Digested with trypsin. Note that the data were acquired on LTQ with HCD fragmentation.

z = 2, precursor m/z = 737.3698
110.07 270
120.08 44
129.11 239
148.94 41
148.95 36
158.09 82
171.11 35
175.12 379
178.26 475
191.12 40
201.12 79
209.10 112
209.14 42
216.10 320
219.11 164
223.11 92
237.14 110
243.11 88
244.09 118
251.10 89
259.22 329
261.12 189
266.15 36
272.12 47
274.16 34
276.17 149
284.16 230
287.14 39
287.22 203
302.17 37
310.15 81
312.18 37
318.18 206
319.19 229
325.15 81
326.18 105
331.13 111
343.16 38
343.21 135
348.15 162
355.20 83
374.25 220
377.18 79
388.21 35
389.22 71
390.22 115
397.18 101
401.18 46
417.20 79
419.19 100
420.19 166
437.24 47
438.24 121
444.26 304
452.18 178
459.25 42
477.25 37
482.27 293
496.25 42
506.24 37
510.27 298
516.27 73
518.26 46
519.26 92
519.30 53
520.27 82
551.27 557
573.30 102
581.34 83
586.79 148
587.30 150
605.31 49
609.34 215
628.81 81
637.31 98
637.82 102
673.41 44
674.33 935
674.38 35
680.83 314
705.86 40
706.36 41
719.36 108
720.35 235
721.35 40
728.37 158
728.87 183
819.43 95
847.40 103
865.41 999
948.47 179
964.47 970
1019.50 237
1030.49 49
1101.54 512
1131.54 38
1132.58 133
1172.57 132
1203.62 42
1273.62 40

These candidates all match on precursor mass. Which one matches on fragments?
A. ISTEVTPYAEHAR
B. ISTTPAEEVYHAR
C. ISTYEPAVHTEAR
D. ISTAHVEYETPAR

D - ISTAHVEYETPAR. Matches among the b and y ions: 9 for A, 8 for B, 8 for C and 18 for D.

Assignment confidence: secure
Ions assigned: 175.12 is y1; 343.21 is y3; 444.26 is y4; 573.30 is y5; 865.41 is y7; 964.47 is y8; 1101.54 is y9; 551.27 is y9++; 1172.57 is y10; 586.79 is y10++; 1273.62 is y11; 637.31 is y11++; 680.83 is y12++; 201.12 is b2; 302.17 is b3; 510.27 is b5; 609.34 is b6; 1030.49 is b9; 158.09 is y1-NH3; 326.18 is y3-NH3; 847.40 is y7-H2O; 284.16 is b3-H2O; 355.20 is b4-H2O; 482.27 is a5; 581.34 is a6; 728.37 is prec-H2O++; 209.10 is AH internal; 209.14 is HV-CO internal; 237.14 is HV internal; 310.15 is TAH internal; 397.18 is STAH internal; 110.07 is imm H; 637.82 is y11++ M+1; 728.87 is prec-H2O++ M+1